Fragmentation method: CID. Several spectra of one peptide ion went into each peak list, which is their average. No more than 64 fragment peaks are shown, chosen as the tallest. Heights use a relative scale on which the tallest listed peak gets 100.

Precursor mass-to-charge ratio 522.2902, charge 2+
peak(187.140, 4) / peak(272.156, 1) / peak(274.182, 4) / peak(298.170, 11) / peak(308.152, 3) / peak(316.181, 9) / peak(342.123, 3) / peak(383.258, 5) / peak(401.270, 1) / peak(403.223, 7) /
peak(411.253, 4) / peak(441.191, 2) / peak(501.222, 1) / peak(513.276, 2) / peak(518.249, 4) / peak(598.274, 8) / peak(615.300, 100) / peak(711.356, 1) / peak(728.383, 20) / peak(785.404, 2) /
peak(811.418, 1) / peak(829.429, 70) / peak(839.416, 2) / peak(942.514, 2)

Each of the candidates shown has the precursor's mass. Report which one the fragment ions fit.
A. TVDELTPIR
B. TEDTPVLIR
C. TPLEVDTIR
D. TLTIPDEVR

D = TLTIPDEVR. Count of matched b and y ions: 1 for A, 1 for B, 1 for C and 9 for D.

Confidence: high
Fragment annotation: 187.14 a2, 274.18 y2, 298.17 b3-H2O, 308.15 y5 2+, 316.18 b3, 342.12 internal-PDE, 403.22 y3, 411.25 b4-H2O, 441.19 internal-PDEV, 501.22 y4-NH3, 513.28 precursor-H2O 2+, 518.25 y4, 598.27 y5-NH3, 615.30 y5, 711.36 y6-NH3, 728.38 y6, 811.42 y7-H2O, 829.43 y7, 942.51 y8